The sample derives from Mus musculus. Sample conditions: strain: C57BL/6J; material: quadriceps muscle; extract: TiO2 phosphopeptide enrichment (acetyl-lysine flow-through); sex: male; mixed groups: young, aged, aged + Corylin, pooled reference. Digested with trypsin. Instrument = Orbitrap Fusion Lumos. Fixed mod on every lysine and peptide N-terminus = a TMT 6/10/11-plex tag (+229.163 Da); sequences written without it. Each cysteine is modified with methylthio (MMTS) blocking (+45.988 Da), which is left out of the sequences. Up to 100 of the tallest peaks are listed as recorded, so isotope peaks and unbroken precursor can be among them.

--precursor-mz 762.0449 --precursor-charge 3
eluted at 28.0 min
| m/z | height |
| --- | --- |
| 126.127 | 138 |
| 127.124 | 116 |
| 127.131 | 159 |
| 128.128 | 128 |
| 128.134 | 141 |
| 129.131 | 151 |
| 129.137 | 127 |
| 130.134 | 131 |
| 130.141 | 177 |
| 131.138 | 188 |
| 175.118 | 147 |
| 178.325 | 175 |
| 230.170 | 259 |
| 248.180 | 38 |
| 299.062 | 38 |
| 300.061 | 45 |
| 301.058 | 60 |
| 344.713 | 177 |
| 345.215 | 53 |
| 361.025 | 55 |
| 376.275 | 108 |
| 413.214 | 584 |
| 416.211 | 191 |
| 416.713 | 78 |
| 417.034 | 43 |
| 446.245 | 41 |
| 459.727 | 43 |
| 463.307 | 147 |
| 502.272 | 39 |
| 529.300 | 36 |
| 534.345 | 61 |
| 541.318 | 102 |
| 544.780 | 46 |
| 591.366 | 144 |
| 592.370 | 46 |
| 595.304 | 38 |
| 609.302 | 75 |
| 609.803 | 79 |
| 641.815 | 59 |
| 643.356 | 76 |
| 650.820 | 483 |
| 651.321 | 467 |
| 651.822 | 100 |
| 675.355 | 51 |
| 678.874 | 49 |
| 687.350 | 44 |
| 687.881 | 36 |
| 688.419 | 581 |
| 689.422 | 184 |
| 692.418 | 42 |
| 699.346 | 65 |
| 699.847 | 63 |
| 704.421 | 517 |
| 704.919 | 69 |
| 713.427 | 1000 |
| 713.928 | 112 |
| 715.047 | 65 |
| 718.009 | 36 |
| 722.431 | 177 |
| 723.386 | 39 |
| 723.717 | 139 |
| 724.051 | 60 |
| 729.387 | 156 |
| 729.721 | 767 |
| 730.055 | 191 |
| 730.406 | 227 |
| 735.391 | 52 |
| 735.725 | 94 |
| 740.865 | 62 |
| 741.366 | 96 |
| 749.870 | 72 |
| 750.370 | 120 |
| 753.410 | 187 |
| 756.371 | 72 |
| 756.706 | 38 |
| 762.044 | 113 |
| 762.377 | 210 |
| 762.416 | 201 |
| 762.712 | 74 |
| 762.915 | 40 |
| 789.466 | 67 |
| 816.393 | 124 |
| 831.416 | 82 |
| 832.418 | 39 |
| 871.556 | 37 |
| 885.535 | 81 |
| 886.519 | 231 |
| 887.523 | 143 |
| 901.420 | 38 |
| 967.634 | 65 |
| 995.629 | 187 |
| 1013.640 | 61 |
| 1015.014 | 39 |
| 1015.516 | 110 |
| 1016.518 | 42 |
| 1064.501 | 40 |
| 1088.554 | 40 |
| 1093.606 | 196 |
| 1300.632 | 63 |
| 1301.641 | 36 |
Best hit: TDRGGDSIGET[Phospho]PTPGASK (99%)
Elemental formula: C86[13C]8H157N24[15N]2O37P
Calculated mass: 2283.1150 Da
Precursor error: -0.9 ppm
Explained intensity: 49%
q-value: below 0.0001
Protein's organism: Mus musculus
Peak assignments: 126.13 reporter ion, 127.12 reporter ion, 127.13 reporter ion, 128.13 reporter ion, 128.13 reporter ion, 129.13 reporter ion, 129.14 reporter ion, 130.13 reporter ion, 130.14 reporter ion, 131.14 reporter ion, 230.17 tag ion, 344.71 y5++, 345.22 y5++ iso1, 376.28 y1, 416.21 b6++, 416.71 b6++ iso1, 446.25 b2, 459.73 b7++, 463.31 y2, 534.35 y3, 544.78 b9++, 591.37 y4, 592.37 y4 iso1, 609.30 b10++, 609.80 b10++ iso1, 650.82 b11-H3PO4++, 651.32 b11-H3PO4++ iso1, 651.82 b11-H3PO4++ iso2, 688.42 y5, 689.42 y5 iso1, 699.35 b12-H3PO4++, 699.85 b12-H3PO4++ iso1, 729.39 prec-H3PO4+++, 749.87 b13-H3PO4++, 750.37 b13-H3PO4++ iso1, 756.37 prec-NH3+++, 756.71 prec-NH3+++ iso1, 762.04 prec+++, 762.38 prec+++ iso1, 762.71 prec+++ iso2, 789.47 y6, 831.42 b6, 832.42 b6 iso1, 886.52 y7, 887.52 y7 iso1, 901.42 b7-NH3, 1088.55 b9, 1300.63 b11-H3PO4, 1301.64 b11-H3PO4 iso1